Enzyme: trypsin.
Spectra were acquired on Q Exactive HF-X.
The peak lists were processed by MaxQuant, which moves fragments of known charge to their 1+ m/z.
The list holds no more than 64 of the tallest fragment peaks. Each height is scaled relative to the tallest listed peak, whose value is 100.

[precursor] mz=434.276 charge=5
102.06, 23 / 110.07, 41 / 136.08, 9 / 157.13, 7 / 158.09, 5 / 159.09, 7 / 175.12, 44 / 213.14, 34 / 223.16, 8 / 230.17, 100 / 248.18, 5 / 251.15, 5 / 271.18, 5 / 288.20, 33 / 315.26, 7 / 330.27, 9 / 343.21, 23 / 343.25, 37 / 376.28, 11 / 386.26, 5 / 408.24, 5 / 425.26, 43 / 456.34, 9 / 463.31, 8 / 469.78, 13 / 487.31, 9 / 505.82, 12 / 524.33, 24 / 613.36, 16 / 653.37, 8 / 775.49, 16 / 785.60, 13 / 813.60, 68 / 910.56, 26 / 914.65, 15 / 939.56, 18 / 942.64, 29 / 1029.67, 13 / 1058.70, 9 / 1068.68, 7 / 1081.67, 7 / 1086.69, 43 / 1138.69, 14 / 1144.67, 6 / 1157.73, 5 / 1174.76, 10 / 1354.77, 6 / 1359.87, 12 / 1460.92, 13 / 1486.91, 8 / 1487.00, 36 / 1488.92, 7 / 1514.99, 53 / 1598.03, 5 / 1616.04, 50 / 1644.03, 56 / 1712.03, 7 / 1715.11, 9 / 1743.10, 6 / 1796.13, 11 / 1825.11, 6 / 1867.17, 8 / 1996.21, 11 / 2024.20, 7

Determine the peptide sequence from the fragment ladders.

A precursor at m/z 434.276 with charge 5+ means a neutral mass of 2166.344 Da.

y ions: C-terminus first, starting mass water plus a proton (19.018):
y1 175.12: +156.10 = R
y2 288.20: +113.08 = L/I
y3 425.26: +137.06 = H
y4 524.33: +99.07 = V
y5 653.37: +129.04 = E
y7 1081.67: +428.30 = a gap, perhaps A + K(+229.16)
y8 1138.69: +57.02 = G
y10 1354.77: +216.08 = a gap, perhaps D + T, or E + S
y11 1712.03: +357.26 = K(+229.16)
y12 1825.11: +113.08 = L/I
From the last y ion up to MH+: 342.24 = L/I with the terminal +229.16

b ions: N-terminus first, starting mass one proton (1.007):
b1 343.25: +342.24 = L/I with the terminal +229.16
b2 456.34: +113.09 = L/I
b3 813.60: +357.26 = K(+229.16)
b4 942.64: +129.04 = E
b5 1029.67: +87.03 = S
b6 1086.69: +57.02 = G
b7 1157.73: +71.04 = A
b8 1514.99: +357.26 = K(+229.16)
b9 1644.03: +129.04 = E
b10 1743.10: +99.07 = V
MH+ less water exceeds the last b ion by 406.24, corresponding to a gap that this step does not resolve

With a calculated mass of 2166.346 Da, [TMT6plex]-LLK[TMT6plex]ESGAK[TMT6plex]EVHIR is the matched peptide. Note that the steps do not separate L from I.

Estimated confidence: confident
Identified fragments: 102.06 E immonium, 110.07 H immonium, 158.09 y1-NH3+, 175.12 y1+, 213.14 y3++, 223.16 internal-HI-CO, 230.17 cleaved tag, 251.15 internal-HI, 271.18 y2-NH3+, 288.20 y2+, 315.26 a1+, 343.21 y11^5, 343.25 b1+, 408.24 y3-NH3+, 425.26 y3+, 456.34 b2+, 463.31 b4-NH3++, 487.31 internal-K[TMT6plex]E, 505.82 y6++, 524.33 y4+, 613.36 y9++, 653.37 y5+, 785.60 a3+, 813.60 b3+, 914.65 a4+, 942.64 b4+, 1029.67 b5+, 1058.70 a6+, 1068.68 b6-H2O+, 1081.67 y7+, 1086.69 b6+, 1138.69 y8+, 1157.73 b7+, 1354.77 y10+, 1487.00 a8+, 1514.99 b8+, 1616.04 a9+, 1644.03 b9+, 1712.03 y11+, 1715.11 a10+, 1743.10 b10+, 1825.11 y12+